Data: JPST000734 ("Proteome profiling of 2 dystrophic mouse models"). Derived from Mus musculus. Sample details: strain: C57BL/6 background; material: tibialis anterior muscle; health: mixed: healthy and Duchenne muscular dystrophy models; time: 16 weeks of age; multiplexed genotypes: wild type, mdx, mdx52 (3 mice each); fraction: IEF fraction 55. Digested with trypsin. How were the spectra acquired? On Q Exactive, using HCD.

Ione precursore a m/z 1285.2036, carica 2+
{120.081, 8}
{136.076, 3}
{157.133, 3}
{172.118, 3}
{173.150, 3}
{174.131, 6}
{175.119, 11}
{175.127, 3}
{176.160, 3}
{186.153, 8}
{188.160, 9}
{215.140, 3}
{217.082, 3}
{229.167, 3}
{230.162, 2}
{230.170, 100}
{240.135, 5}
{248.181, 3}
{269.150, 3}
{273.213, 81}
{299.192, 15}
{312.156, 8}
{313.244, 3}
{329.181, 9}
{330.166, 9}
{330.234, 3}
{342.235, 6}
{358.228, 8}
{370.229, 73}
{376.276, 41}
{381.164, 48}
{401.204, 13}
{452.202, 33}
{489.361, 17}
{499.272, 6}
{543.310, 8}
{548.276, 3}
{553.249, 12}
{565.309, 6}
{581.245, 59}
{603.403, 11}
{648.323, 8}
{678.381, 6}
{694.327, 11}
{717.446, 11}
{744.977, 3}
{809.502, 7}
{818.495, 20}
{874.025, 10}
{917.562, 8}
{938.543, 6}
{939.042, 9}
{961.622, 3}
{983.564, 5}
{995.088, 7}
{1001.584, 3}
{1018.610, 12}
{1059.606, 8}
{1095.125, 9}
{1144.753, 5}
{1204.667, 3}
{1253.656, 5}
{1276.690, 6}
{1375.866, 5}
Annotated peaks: 230.170 = whole tag; 581.245 = b3; 381.164 = b1; 376.276 = y1; 452.202 = b2; 818.495 = y5; 489.361 = y2; 553.249 = a3; 1018.610 = y7; 694.327 = b4; 603.403 = y3; 717.446 = y4; 874.025 = y11++; 1095.125 = y15++; 939.042 = y12++ 13C; 1059.606 = y14++; 917.562 = y6; 809.502 = y10++; 995.088 = y13++; 938.543 = y12++; 1276.690 = prec-NH3++; 1375.866 = y8; 744.977 = y9++; 1001.584 = y7-NH3
Candidate: (tmt)-C(triox)AELEEELK(tmt)TVTNNLK(tmt) (0.90)
Mods: a TMT 6/10/11-plex tag on the N-terminus, trioxidation on C1, a TMT 6/10/11-plex tag on K9 and a TMT 6/10/11-plex tag on K16
Mass error: +0.0 ppm
Matched intensity: 56%
Taxon: Mus musculus
Residues whose order the peaks leave open: none